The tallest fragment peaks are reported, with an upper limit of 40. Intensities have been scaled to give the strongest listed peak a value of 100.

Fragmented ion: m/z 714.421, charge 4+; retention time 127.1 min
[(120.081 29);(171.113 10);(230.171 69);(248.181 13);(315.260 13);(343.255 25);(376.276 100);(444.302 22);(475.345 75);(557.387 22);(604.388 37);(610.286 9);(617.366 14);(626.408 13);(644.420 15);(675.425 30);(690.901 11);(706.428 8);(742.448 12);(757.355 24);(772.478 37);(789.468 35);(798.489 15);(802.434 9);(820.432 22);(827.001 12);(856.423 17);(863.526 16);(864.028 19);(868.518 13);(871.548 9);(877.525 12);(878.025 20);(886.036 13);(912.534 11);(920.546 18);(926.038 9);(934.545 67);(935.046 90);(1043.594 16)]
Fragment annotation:
y1 376.276
y2 475.345
y3 604.388
y4 675.425
y5 789.468
b1 343.255
b2 444.302
b3 557.387
b4 644.420
b5 772.478
b6 871.548
b8 1043.594
b11²⁺ 706.428
b13²⁺ 798.489
b14²⁺ 827.001
b15²⁺ 877.525
b16²⁺ 934.545
b4-H2O 626.408
b15-H2O²⁺ 868.518
b16-NH3²⁺ 926.038
a1 315.260
internal LG 171.113
cleaved tag 230.171
b15²⁺ M+1 878.025
b16²⁺ M+1 935.046
Likeliest peptide: [TMT6plex]-ITLSQVGDVLRALGTNPTNAEVK[TMT6plex] - 0.99
Mods: a TMT 6/10/11-plex tag on the N-terminus and a TMT 6/10/11-plex tag on K23 | Formula: C119[13C]8H218N32[15N]2O39 | Theoretical neutral mass: 2853.6330 Da | Bonds covered: 17 of 22 | Species: Mus musculus | Order not shown by the fragments: G7-D8, V9-R11, A12-L13, P17-T18

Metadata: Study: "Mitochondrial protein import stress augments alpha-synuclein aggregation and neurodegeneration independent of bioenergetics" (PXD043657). This one is from Mus musculus. Experimental condition: material: spinal cord, Triton X-100 insoluble fraction; extract: 0.5% Triton X-100 insoluble fraction. Digest: trypsin. Instrument for these spectra: Orbitrap Fusion Lumos.